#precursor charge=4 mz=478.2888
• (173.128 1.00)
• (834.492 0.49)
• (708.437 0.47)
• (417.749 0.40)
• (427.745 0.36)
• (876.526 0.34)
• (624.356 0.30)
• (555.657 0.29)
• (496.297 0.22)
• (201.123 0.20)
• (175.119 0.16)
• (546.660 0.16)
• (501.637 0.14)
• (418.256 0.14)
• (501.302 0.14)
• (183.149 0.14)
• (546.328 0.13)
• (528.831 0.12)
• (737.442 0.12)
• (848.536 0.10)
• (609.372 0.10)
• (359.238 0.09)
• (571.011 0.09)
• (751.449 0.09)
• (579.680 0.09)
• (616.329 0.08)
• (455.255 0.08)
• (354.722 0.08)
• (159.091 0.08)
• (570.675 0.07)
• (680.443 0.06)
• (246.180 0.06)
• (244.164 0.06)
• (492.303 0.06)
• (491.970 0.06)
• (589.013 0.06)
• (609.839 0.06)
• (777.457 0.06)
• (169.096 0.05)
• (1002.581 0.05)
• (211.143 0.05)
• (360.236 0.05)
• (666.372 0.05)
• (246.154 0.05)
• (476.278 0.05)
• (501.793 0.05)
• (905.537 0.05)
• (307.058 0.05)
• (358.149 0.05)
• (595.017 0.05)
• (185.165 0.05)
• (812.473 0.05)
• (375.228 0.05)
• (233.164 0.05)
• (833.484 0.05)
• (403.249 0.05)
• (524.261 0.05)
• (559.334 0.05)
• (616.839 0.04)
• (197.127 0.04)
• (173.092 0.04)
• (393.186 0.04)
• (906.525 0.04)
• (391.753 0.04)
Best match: SIVLRPLEPAPIQHLAR
Assignment confidence: 0.99
Modifications: none
Theoretical neutral mass: 1909.1262 Da
Precursor mass error: -0.0 ppm
Cleavages seen: 10 of 16
Fragment ions:
| m/z | ion |
|---|---|
| 169.096 | int. PA |
| 173.128 | a2+ |
| 175.119 | y1+ |
| 183.149 | int. PL-CO |
| 201.123 | b2+ |
| 211.143 | int. PL |
| 246.154 | y2+ |
| 359.238 | y3+ |
| 417.749 | y7++ |
| 496.297 | y4+ |
| 501.793 | y9++ |
| 570.675 | y15+++ |
| 571.011 | y15+++ 13C |
| 624.356 | y5+ |
| 737.442 | y6+ |
| 834.492 | y7+ |
| 905.537 | y8+ |
| 1002.581 | y9+ |

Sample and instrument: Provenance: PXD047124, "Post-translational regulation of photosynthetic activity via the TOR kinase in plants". The sample comes from Nicotiana benthamiana. Experimental condition: material: leaf; treatment: vehicle (DMSO). The digestion used trypsin. Fragmentation by HCD; spectra measured on Q Exactive.